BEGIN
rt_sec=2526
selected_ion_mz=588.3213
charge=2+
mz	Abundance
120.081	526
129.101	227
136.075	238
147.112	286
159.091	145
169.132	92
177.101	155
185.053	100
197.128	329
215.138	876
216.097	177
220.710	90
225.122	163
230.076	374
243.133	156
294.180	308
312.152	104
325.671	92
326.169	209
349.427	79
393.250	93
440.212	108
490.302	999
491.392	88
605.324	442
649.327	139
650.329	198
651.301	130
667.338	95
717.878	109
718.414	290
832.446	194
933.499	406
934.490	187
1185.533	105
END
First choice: ELTNIDPVFK
Conf.: 0.99
Next best: none close
Modified residues: none | Precursor mass error: +4.0 ppm | Backbone bonds with an ion: 8 of 9 | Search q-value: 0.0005 | Measured neutral mass: 1174.628 Da | Order not shown by the fragments: E1-L2
Peak annotations: y1 147.112, y2 294.180, y3 393.250, y4 490.302, y5 605.324, y6 718.414, y7 832.446, y8 933.499, b2 243.133, y1-H2O 129.101, b2-H2O 225.122, b3-H2O 326.169, b4-H2O 440.212, a2 215.138, PV-CO internal 169.132, PV internal 197.128, TN internal 216.097, DPV internal 312.152, F immonium 120.081

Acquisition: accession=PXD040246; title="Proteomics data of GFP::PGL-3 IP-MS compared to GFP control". Sample species: Caenorhabditis elegans. Proteins were proteolysed with trypsin. Spectra from Orbitrap Exploris 480, fragmentation method HCD.